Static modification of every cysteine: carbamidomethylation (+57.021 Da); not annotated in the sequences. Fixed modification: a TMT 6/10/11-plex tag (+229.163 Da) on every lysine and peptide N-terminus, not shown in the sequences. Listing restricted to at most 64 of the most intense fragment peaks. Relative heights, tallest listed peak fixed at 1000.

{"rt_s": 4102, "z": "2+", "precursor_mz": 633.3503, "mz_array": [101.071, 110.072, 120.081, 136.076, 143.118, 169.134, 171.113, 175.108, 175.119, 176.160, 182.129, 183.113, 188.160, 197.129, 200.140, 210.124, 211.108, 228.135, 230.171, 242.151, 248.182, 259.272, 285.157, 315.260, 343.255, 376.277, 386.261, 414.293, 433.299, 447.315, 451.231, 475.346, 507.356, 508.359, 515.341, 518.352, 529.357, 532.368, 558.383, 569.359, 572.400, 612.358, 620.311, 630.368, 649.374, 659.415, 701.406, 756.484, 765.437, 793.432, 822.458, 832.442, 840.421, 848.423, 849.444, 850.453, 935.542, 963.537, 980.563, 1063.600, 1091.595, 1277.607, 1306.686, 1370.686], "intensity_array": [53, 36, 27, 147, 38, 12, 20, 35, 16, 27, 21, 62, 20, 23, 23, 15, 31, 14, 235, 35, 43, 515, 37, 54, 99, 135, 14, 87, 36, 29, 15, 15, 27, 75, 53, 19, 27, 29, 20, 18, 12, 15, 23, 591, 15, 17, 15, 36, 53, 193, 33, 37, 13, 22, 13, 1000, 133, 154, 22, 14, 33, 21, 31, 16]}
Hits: {"IATDYGLQVG": "99%"}
Modifications: only the fixed ones; Molecular formula: C54[13C]4H93N12[15N]O18; Precursor mass error: -0.4 ppm; Intensity explained: 67%; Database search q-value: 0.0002; Protein: General stress protein 16U (yceD, P80875); Protein positions: 184-193; Observed mass: 1264.686 Da
Peak assignments:
m/z 175.108: y2
m/z 343.255: b1
m/z 414.293: b2
m/z 515.341: b3
m/z 630.368: b4
m/z 793.432: b5
m/z 850.453: b6
m/z 963.537: b7
m/z 1091.595: b8
m/z 285.157: y3-H2O
m/z 612.358: b4-H2O
m/z 832.442: b6-H2O
m/z 315.260: a1
m/z 765.437: a5
m/z 822.458: a6
m/z 935.542: a7
m/z 1063.600: a8
m/z 143.118: int(GL-CO)
m/z 171.113: int(GL)
m/z 200.140: int(QV-CO)
m/z 228.135: int(QV)
m/z 242.151: int(LQ)
m/z 101.071: imm(Q)
m/z 136.076: imm(Y)
m/z 230.171: intact tag

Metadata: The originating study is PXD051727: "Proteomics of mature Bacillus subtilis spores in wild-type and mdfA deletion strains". Species: Bacillus subtilis PY79. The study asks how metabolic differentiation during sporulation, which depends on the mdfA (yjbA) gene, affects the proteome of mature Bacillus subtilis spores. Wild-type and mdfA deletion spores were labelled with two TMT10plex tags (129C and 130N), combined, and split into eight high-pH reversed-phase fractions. The sample: strain: PY79; material: mature spores; extract: high pH reversed-phase peptide fraction; fraction: 3. Digestion was done with trypsin. The spectra were recorded on Orbitrap Fusion.